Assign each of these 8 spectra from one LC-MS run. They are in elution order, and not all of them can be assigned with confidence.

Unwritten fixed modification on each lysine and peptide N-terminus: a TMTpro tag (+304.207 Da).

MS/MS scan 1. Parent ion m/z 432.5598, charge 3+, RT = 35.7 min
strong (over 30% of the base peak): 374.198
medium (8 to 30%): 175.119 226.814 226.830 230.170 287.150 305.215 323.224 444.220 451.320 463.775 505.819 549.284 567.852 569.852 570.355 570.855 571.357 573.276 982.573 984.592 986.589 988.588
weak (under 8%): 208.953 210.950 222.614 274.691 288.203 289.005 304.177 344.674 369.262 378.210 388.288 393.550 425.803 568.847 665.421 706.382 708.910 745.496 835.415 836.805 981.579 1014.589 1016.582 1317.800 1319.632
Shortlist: none found

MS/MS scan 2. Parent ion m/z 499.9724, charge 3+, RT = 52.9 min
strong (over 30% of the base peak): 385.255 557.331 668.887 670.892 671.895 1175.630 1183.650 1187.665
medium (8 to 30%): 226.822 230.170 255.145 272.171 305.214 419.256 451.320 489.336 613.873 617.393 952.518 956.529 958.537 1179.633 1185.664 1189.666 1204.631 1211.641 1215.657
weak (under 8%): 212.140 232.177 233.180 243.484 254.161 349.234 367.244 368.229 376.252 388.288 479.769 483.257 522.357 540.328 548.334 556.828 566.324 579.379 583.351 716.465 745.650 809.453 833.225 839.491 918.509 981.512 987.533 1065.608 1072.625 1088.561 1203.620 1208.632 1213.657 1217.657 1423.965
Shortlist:
1) NFKDLPR (55%)
Assignments: 254.161 y_2-18 | 255.145 y_2-17 | 272.171 y_2 | 305.214 cleaved tag | 367.244 y_3-18 | 368.229 y_3-17 | 385.255 y_3 | 419.256 b_1 | 483.257 y_4-17 | 540.328 y_6^2 | 557.331 b_4^2 | 566.324 b_2 | 613.873 b_5^2

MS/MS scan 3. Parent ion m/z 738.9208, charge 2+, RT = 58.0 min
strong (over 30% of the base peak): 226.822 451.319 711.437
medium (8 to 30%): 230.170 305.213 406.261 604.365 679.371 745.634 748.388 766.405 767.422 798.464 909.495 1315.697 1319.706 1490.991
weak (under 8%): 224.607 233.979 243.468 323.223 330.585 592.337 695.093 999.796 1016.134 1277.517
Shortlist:
1) TWSSPYK (80%)
Assignments: 305.213 cleaved tag | 406.261 b_1 | 451.319 y_1 | 592.337 b_2 | 679.371 b_3 | 711.437 y_3 | 748.388 b_4-18 | 766.405 b_4 | 798.464 y_4

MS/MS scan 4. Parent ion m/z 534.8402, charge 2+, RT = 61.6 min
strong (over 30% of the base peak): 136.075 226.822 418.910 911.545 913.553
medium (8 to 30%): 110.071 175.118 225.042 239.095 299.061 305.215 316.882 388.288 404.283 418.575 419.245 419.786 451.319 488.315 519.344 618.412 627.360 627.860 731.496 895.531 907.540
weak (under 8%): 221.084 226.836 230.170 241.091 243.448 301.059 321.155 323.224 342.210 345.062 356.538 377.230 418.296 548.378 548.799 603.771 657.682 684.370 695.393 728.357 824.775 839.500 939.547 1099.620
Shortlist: no peptide assigned

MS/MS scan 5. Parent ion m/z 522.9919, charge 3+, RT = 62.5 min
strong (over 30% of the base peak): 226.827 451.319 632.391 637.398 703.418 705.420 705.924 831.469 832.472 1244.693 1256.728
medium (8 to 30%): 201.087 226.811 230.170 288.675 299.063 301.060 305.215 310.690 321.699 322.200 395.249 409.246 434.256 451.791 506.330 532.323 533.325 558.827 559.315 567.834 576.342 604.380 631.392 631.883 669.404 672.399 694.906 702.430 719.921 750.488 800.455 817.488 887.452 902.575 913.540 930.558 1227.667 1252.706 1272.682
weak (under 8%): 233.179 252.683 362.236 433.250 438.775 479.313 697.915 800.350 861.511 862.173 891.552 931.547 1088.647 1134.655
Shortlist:
1) RDLQIWK (65%)
Assignments: 288.675 b_2^2 | 305.215 cleaved tag | 310.690 y_2-17^2 | 409.246 b_4^2 | 451.319 y_1 | 558.827 b_6^2 | 559.315 b_2-17 | 576.342 b_2 | 637.398 y_2 | 672.399 b_3-17 | 750.488 y_3 | 800.455 b_4-17 | 817.488 b_4 | 861.511 y_4-17 | 913.540 b_5-17 | 1088.647 y_6-18

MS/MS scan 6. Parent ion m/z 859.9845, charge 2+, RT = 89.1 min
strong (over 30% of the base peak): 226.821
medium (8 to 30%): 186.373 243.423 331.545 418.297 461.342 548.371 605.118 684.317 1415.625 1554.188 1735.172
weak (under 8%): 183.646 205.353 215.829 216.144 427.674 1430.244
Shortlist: no peptide assigned

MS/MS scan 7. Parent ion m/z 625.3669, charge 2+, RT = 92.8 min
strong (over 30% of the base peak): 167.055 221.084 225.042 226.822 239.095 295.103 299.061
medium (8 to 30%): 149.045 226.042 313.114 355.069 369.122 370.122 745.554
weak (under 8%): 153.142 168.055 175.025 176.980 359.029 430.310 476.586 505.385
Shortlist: no peptide assigned

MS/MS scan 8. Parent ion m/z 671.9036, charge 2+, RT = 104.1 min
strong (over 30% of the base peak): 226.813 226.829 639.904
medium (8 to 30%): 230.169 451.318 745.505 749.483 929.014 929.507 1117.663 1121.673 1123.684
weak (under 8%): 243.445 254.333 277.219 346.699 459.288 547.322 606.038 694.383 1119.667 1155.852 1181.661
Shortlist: unidentified

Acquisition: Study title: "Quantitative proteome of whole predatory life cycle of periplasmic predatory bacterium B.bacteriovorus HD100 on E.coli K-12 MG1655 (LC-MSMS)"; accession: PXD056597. The origin of the sample is Bdellovibrio bacteriovorus HD100. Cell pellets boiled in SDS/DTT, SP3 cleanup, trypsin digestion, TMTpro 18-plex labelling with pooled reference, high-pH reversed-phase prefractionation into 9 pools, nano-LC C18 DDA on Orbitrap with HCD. Conditions of this sample: strain: HD100 and K-12 MG1655; material: cell pellet; genotype: wild type; medium: Ca/HEPES buffer. Digestion: trypsin. Recorded on Orbitrap Fusion Lumos.